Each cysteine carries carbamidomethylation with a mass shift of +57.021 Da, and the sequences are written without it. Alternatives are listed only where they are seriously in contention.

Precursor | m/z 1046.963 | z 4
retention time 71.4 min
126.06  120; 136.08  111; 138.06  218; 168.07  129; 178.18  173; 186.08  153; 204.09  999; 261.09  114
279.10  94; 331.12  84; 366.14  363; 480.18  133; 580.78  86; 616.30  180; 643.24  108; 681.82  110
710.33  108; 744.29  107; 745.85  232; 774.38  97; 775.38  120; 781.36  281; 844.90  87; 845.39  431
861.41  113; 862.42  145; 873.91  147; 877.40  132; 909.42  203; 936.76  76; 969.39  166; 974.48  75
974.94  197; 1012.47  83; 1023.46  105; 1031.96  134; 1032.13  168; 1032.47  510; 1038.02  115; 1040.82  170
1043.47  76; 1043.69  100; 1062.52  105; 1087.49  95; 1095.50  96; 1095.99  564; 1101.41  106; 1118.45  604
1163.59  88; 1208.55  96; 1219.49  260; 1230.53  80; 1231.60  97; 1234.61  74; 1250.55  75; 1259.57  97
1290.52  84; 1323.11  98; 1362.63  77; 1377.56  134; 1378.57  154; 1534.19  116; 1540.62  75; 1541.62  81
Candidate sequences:
- NPHVQQAAQN(+0.98)AAMGAAQGAMNQPQTQYSATPNYTYSNEM | 85%
- NPHVQQAAQ(+0.98)NAAMGAAQGAMNQPQTQYSATPNYTYSNEM | 5%
Elemental formula: C174H262N52O63S3
Calculated monoisotopic mass: 4183.8058 Da
Explained intensity: 52%
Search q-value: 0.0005
Precursor neutral mass: 4183.823 Da
Stretches of unproven order: N1-A7, A8-Q9, N10-A11, P23-Q24, T25-Q26, P31-Y33, S36-N37, E38-M39
What each peak is (top candidate):
| m/z | ion |
|---|---|
| 279.10 | y2 |
| 480.18 | y4 |
| 643.24 | y5 |
| 744.29 | y6 |
| 1118.45 | y9 |
| 1219.49 | y10 |
| 1290.52 | y11 |
| 1377.56 | y12 |
| 1540.62 | y13 |
| 775.38 | b7 |
| 974.48 | b9 |
| 580.78 | b11++ |
| 616.30 | b12++ |
| 1362.63 | b13 |
| 681.82 | b13++ |
| 710.33 | b14++ |
| 745.85 | b15++ |
| 781.36 | b16++ |
| 845.39 | b17++ |
| 873.91 | b18++ |
| 909.42 | b19++ |
| 974.94 | b20++ |
| 1031.96 | b21++ |
| 1095.99 | b22++ |
| 1208.55 | b24++ |
| 1323.11 | b26++ |
| 1534.19 | b30++ |
| 261.09 | y2-H2O |
| 1087.49 | b22-NH3++ |
| 1250.55 | b25-NH3++ |
| 331.12 | int. SNE |
| 136.08 | imm(Y) |
| 1378.57 | y12 iso1 |
| 1541.62 | y13 iso1 |

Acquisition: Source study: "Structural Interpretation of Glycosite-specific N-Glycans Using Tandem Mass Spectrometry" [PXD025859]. Sample details: organism: Mus musculus; material: brain; treatment: untreated; extract: MAX glycopeptide enrichment. The peptides come from proteins digested with trypsin. Instrument = Orbitrap Fusion Lumos; fragmentation = HCD.